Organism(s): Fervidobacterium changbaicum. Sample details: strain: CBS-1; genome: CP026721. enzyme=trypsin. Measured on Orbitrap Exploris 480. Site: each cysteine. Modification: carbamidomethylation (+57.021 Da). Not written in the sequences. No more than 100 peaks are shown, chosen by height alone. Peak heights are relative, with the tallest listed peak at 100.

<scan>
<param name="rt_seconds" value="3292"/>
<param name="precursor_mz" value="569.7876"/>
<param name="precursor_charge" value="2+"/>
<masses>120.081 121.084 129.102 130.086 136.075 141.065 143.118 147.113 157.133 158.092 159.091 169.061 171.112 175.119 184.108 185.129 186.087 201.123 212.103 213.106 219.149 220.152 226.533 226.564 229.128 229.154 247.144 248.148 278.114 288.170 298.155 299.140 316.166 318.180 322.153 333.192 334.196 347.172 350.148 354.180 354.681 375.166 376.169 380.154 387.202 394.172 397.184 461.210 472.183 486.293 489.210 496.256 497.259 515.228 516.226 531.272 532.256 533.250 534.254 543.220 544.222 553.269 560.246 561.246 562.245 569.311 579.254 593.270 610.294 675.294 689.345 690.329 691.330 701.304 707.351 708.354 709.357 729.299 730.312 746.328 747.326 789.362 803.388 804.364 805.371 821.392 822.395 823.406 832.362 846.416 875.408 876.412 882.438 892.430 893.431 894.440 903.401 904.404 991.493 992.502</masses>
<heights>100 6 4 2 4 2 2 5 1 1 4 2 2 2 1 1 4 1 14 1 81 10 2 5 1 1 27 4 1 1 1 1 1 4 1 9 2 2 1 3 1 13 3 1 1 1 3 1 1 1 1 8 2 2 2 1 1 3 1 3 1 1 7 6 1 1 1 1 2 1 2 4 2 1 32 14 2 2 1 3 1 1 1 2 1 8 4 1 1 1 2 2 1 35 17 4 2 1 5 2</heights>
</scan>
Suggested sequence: FVANPNYWK - very strong, 99%
Modifications: none | Matched intensity: 87% | Bonds covered: 8 of 8 | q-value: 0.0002 | Protein match: Peptide ABC transporter substrate-binding protein (CBS1_06675, A0ABX5QSF3) | Position in protein: 228-236 | Organism: Fervidobacterium changbaicum | Precursor neutral mass: 1137.561 Da | Order not fixed by the main ion series: none
Matched peaks: 120.08 = imm F | 121.08 = imm F iso1 | 129.10 = y1-H2O | 130.09 = y1-NH3 | 136.08 = imm Y | 143.12 = int VA-CO | 147.11 = y1 | 158.09 = int AN-CO | 159.09 = imm W | 171.11 = int VA | 184.11 = int NP-CO | 186.09 = int AN | 212.10 = int NP | 213.11 = int NP iso1 | 219.15 = a2 | 220.15 = a2 iso1 | 247.14 = b2 | 248.15 = b2 iso1 | 278.11 = int NY | 316.17 = y2-NH3 | 318.18 = b3 | 322.15 = int YW-CO | 333.19 = y2 | 334.20 = y2 iso1 | 350.15 = int YW | 354.18 = y5^2 | 354.68 = y5^2 iso1 | 375.17 = int PNY | 376.17 = int PNY iso1 | 397.18 = int ANPN | 489.21 = int NPNY | 496.26 = y3 | 497.26 = y3 iso1 | 561.25 = int PNYW | 562.25 = int PNYW iso1 | 593.27 = y4-NH3 | 610.29 = y4 | 690.33 = y5-NH3 | 691.33 = y5-NH3 iso1 | 707.35 = y5 | 708.35 = y5 iso1 | 709.36 = y5 iso2 | 789.36 = b7-NH3 | 804.36 = y6-NH3 | 805.37 = y6-NH3 iso1 | 821.39 = y6 | 822.40 = y6 iso1 | 875.41 = y7-NH3 | 876.41 = y7-NH3 iso1 | 892.43 = y7 | 893.43 = y7 iso1 | 894.44 = y7 iso2 | 991.49 = y8 | 992.50 = y8 iso1